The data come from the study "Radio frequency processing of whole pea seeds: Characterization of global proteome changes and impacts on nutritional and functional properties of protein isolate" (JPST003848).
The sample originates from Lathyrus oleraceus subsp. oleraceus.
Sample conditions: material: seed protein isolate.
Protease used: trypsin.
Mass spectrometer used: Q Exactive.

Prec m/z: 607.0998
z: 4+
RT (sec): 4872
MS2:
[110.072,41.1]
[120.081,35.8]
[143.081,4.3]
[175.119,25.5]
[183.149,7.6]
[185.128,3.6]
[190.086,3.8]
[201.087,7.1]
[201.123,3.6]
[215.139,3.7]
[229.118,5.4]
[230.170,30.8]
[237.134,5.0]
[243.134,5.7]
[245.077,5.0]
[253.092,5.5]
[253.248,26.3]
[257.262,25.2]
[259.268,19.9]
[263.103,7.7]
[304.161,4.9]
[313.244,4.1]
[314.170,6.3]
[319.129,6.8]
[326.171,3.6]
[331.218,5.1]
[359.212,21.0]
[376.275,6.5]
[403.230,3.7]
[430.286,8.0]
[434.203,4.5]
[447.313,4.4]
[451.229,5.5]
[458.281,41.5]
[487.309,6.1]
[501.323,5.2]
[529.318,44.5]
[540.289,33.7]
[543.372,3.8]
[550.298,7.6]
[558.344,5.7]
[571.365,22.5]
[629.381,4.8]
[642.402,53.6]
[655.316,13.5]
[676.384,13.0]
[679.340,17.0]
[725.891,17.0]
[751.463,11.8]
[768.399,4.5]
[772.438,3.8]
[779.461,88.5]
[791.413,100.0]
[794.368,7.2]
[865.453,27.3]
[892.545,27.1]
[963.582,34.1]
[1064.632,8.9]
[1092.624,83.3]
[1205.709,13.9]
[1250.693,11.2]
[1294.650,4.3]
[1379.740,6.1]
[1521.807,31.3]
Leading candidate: (+229.16)-VEIAHIAELIELPIDHVER
Match confidence: high, 99%
Not ruled out: none
Modifications: a TMT 6/10/11-plex tag on the N-terminus
Chemical formula: C107[13C]4H182N27[15N]O32
Calculated mass: 2424.3579 Da
Precursor error: +5.0 ppm
Share of listed intensity explained: 57%
Cleavages seen: 15 of 18
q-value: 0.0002
Precursor neutral mass: 2424.370 Da
Stretches of unproven order: V1-E2, I10-L12
Labelled peaks: 110.072 -> imm. H, 175.119 -> y1, 185.128 -> IA internal, 201.087 -> AE internal, 201.123 -> ID-CO internal, 215.139 -> EI-CO internal, 229.118 -> ID internal, 230.170 -> cleaved tag, 237.134 -> HV internal, 243.134 -> EI internal, 253.092 -> DH internal, 304.161 -> y2, 314.170 -> EIA internal, 326.171 -> PID internal, 403.230 -> y3, 430.286 -> a2, 458.281 -> b2, 540.289 -> y4, 543.372 -> a3, 571.365 -> b3, 642.402 -> b4, 655.316 -> y5, 751.463 -> a5, 768.399 -> y6, 779.461 -> b5, 865.453 -> y7, 892.545 -> b6, 963.582 -> b7, 1064.632 -> a8, 1092.624 -> b8, 1205.709 -> b9
Further peaks fit a co-eluting peptide: (+229.16)-EVAFDIAAEK(+229.16)VDEVFER (4+, m/z 607.08): 451.229 -> y3, 529.318 -> b3, 550.298 -> y4, 676.384 -> b4, 679.340 -> y5, 791.413 -> b5, 794.368 -> y6, 1250.693 -> y8, 1379.740 -> y9, 1521.807 -> y11